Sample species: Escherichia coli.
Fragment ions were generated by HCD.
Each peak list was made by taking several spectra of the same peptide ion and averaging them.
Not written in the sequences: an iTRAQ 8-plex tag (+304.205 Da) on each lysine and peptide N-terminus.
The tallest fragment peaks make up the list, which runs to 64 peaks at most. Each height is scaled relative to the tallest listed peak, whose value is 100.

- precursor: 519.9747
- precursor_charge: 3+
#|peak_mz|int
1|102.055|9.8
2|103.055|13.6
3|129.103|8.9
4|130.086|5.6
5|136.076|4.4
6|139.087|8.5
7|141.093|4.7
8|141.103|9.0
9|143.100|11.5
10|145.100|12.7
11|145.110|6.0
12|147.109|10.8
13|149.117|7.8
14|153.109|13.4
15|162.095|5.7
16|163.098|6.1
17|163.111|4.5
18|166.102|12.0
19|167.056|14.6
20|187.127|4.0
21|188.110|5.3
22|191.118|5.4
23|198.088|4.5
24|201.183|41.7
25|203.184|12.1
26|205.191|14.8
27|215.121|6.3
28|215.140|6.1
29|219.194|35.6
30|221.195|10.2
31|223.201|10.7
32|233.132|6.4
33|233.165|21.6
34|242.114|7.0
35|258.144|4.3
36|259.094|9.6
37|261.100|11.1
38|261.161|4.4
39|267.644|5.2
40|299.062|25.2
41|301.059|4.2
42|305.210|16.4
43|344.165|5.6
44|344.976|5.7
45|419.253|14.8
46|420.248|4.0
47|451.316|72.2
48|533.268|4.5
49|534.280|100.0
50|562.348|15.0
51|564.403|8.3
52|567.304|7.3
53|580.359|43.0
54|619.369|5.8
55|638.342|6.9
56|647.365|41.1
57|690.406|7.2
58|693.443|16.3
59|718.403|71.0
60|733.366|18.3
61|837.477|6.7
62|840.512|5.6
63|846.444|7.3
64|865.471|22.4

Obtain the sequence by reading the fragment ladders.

At charge 3+, a precursor m/z of 519.9747 gives a neutral mass of 1556.902 Da.

y ladder, read from the C-terminal end, beginning with water plus a proton (19.018):
y1 451.316: +432.298 = K(+304.21)
y2 580.359: +129.043 = E
y3 693.443: +113.084 = L/I
y4 840.512: +147.069 = F
From the last y ion up to MH+: 717.40 = residues not identified by this step

The b-ion series, read from the N-terminus, with a start of 1.007 (one proton):
b1 419.253: +418.246 = N with the terminal +304.21
b2 534.280: +115.027 = D
b3 647.365: +113.085 = L/I
b4 718.403: +71.038 = A
b5 865.471: +147.068 = F
End of the b ladder to MH+ - H2O: 674.43 = residues not identified by this step

The sequence assigned to this spectrum is NDLAFLEK, and its computed mass is 1556.902 Da. The masses do not tell L from I, so that choice is not read from the ladders.

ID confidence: very strong
What each peak is: 451.316 (y1 +K) | 580.359 (y2 +E) | 693.443 (y3 +L) | 840.512 (y4 +F) | 419.253 (b1 +N) | 534.280 (b2 +D) | 647.365 (b3 +L) | 718.403 (b4 +A) | 865.471 (b5 +F) | 562.348 (y2-H2O) | 619.369 (a3) | 690.406 (a4) | 837.477 (a5) | 233.165 (int FL-CO) | 261.161 (int FL) | 102.055 (E immonium) | 305.210 (whole tag)